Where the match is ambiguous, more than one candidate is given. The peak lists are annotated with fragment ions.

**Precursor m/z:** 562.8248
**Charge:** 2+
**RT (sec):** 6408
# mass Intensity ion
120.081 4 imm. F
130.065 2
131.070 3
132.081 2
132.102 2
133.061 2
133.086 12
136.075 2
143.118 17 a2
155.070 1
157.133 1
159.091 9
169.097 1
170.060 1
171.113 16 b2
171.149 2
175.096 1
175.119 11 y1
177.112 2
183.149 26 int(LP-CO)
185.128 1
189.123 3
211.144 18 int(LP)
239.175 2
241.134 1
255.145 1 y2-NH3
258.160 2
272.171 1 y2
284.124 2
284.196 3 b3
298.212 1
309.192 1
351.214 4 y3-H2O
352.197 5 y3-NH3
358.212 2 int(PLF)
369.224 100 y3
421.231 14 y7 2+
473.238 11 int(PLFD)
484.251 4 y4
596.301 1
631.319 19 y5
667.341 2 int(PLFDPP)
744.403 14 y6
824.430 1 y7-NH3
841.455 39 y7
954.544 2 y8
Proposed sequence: GLLPLFDPPR [0.99]
PTMs: none
Molecular formula: C54H85N13O13
Mass error: -3.5 ppm
Intensity explained: 84%
Backbone bonds with an ion: 8 of 9
Specificity: one end was not made by the enzyme
Order not fixed by the main ion series: G1-L2

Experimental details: The specimen is from Marchantia polymorpha. Protease: trypsin. Fragment spectra were generated by HCD and measured on Orbitrap Exploris 480.